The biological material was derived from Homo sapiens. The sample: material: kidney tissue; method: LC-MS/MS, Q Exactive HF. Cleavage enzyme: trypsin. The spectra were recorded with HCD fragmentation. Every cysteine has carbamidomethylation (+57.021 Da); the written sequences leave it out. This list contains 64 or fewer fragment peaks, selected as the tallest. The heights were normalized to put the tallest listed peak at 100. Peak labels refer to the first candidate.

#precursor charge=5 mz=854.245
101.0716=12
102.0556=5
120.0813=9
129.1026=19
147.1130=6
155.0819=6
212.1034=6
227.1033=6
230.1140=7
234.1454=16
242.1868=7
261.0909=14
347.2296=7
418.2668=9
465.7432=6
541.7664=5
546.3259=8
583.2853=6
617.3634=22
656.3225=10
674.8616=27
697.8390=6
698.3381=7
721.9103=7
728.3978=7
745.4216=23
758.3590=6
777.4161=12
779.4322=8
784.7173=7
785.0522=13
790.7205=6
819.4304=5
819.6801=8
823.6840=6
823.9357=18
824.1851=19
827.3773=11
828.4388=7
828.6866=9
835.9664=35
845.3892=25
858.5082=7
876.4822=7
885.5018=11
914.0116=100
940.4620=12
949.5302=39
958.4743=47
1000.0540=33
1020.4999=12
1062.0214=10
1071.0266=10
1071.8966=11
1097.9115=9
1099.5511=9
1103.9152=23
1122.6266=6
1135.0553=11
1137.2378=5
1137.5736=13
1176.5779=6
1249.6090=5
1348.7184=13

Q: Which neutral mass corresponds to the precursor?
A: 4266.189 Da = 5 × (m/z − 1.00728).

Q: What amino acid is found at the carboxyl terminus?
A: K = lysine.

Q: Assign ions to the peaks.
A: 101.0716 imm. Q, 102.0556 imm. E, 120.0813 imm. F, 129.1026 y1-H2O, 147.1130 y1, 155.0819 int PG, 212.1034 int TQ-H2O, 230.1140 int TQ, 234.1454 y2, 242.1868 b2, 347.2296 y3, 418.2668 y4, 546.3259 y5, 617.3634 y6, 721.9103 y12^2+, 728.3978 y7-NH3, 745.4216 y7, 758.3590 b6, 790.7205 b21^3+, 827.3773 b7-H2O, 835.9664 y14^2+, 845.3892 b7, 858.5082 y8, 885.5018 y15^2+, 914.0116 y16^2+, 940.4620 b8-H2O, 949.5302 y17^2+, 958.4743 b8, 1000.0540 y18^2+, 1020.4999 b18^2+, 1062.0214 b19-H2O^2+, 1071.0266 b19^2+, 1099.5511 b29^3+, 1103.9152 y30^3+, 1135.0553 b20^2+, 1137.2378 b30^3+, 1137.5736 b30^3+ iso1, 1176.5779 b21-H2O^2+, 1249.6090 b23^2+

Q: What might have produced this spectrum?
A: LKEEEESLPGFVNLHSTETQTAGVIDRWELLQAQALSK (99%)
Looks chimeric with: EMVPEFVVPDLTGFK (2+), giving 261.0909 b2, 777.4161 y7, 876.4822 y8, 1122.6266 y10, 1348.7184 y12